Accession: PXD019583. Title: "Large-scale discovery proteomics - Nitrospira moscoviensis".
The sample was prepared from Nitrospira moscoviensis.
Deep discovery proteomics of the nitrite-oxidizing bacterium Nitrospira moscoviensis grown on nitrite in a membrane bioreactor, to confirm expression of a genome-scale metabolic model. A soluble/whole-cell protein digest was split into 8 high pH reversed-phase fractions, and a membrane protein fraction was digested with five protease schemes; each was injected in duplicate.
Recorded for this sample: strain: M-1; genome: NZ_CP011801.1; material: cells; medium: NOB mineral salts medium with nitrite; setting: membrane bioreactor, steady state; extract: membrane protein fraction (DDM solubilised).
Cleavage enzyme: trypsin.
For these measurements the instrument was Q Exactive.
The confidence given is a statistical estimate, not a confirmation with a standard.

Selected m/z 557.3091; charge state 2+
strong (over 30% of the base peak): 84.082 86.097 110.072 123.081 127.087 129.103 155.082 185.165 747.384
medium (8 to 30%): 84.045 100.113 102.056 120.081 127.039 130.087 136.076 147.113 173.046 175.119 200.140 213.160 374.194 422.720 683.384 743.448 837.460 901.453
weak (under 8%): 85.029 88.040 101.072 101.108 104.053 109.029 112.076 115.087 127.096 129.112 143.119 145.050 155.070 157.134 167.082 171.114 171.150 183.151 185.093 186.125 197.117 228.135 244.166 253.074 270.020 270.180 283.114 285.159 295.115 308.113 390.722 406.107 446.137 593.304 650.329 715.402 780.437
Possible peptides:
1. IVGPPGSAM(ox)LR (near certain)
Mods: oxidation on M9 | Molecular formula: C48H84N14O14S | Matched intensity: 37% | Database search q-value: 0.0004 | Organism: Nitrospira moscoviensis | Order not shown by the fragments: I1-V2, S7-L10
What each peak is: {"175.119": "y1 +R", "593.304": "y5", "650.329": "y6 +G", "747.384": "y7 +P", "374.194": "y7^2", "422.720": "y8^2 +P", "901.453": "y9 +G", "213.160": "b2 +IV", "270.180": "b3 +G", "683.384": "y7-CH4SO", "780.437": "y8-CH4SO", "390.722": "y8-CH4SO^2", "837.460": "y9-CH4SO", "185.165": "a2", "86.097": "imm(L/I)", "104.053": "imm(M)", "129.112": "imm(R)"}